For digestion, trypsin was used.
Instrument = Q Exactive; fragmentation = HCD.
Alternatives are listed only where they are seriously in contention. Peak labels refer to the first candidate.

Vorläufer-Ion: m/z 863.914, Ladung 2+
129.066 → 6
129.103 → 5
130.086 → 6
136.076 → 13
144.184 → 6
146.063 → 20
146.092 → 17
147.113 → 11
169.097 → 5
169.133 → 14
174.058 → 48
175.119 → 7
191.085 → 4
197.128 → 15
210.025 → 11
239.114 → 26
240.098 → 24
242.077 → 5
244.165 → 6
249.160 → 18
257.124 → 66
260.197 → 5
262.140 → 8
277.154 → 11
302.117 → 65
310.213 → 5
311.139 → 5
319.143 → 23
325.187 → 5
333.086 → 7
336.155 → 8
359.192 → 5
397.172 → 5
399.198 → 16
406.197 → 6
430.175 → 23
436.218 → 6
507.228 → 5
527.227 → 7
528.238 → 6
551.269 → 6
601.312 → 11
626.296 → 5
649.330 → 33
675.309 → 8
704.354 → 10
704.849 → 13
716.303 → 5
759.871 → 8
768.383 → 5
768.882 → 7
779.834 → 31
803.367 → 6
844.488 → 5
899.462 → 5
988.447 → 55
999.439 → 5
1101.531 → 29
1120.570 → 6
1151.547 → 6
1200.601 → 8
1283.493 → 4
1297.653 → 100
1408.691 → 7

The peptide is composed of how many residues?
It contains 14 residues.

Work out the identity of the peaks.
  147.113 y1 +K
  262.140 y2 +D
  399.198 y3 +H
  528.238 y4 +E
  675.309 y5 +F
  803.367 y6 +Q
  988.447 y8 +GQ
  1101.531 y9 +I
  551.269 y9++
  1200.601 y10 +V
  1297.653 y11 +P
  649.330 y11++
  174.058 b1 +(ac)-M
  302.117 b2 +Q
  430.175 b3 +Q
  527.227 b4 +P
  626.296 b5 +V
  129.103 y1-H2O
  130.086 y1-NH3
  1408.691 y12-NH3
  704.354 y12-H2O++
  704.849 y12-NH3++
  768.383 y13-H2O++
  768.882 y13-NH3++
  146.063 a1
  169.133 PV-CO internal
  197.128 PV internal
  257.124 QQ internal
  310.213 PVI internal
  325.187 QPV internal

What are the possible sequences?
(ac)-MQQPVIGQQFEHDK
Confidence: very high, 99%

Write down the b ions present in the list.
b1, b2, b3, b4 and b5.